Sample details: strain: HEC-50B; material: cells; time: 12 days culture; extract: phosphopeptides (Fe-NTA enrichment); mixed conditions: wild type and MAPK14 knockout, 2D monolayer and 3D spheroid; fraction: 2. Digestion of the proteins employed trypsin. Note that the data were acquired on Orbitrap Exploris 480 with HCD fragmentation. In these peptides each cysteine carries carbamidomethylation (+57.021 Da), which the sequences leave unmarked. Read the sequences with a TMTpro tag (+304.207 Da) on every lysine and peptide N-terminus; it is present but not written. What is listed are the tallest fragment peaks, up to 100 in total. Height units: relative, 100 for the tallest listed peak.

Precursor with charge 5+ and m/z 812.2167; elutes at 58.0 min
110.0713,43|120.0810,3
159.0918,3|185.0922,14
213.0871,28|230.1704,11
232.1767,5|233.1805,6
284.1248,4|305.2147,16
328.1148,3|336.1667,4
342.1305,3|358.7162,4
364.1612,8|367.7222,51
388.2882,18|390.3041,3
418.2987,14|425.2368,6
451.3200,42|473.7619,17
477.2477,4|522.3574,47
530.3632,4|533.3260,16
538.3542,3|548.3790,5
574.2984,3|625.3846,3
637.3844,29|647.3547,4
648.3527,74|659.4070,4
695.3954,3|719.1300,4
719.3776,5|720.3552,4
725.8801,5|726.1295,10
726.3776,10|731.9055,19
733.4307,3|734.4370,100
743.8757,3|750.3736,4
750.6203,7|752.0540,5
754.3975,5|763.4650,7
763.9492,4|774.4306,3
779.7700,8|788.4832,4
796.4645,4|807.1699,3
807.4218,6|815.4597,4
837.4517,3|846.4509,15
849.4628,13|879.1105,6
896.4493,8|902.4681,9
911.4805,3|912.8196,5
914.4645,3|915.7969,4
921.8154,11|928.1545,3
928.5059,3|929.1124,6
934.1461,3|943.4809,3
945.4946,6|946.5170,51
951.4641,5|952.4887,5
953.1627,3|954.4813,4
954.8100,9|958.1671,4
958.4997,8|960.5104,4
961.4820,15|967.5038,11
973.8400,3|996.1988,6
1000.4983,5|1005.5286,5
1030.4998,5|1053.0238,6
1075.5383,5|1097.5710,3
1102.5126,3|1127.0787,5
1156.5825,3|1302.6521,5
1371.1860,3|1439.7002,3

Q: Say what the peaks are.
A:
* 110.0713 = immonium H
* 159.0918 = immonium W
* 185.0922 = int. DP-CO
* 213.0871 = int. DP
* 284.1248 = int. PDA
* 305.2147 = whole tag
* 328.1148 = int. DDP
* 342.1305 = int. PED
* 358.7162 = y(4)-H2O²⁺
* 364.1612 = int. PEH
* 367.7222 = y(4)²⁺
* 390.3041 = a(1)
* 418.2987 = b(1)
* 425.2368 = y(5)²⁺
* 451.3200 = y(1)
* 473.7619 = y(6)²⁺
* 477.2477 = int. PEHI
* 522.3574 = y(2)
* 530.3632 = int. KP
* 533.3260 = b(2)
* 574.2984 = int. PEHIP
* 637.3844 = y(3)
* 648.3527 = b(3)
* 659.4070 = int. KPE
* 731.9055 = b(8)-H3PO4²⁺
* 734.4370 = y(4)
* 774.4306 = int. KPED
* 796.4645 = int. KPEH
* 846.4509 = b(5)
* 849.4628 = y(5)
* 879.1105 = b(14)³⁺
* 902.4681 = b(11)-H3PO4²⁺
* 928.5059 = y(6)-H2O
* 946.5170 = y(6)
* 951.4641 = b(11)²⁺
* 954.4813 = b(16)³⁺
* 954.8100 = b(16)³⁺ M+1
* 961.4820 = b(6)
* 1030.4998 = b(7)-H3PO4
* 1053.0238 = b(13)-H3PO4²⁺
* 1075.5383 = int. PEDWDK

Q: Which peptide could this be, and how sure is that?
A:
- IDDPTDS[+79.9663]KPEDWDKPEHIPDPDAK (confidence 0.99)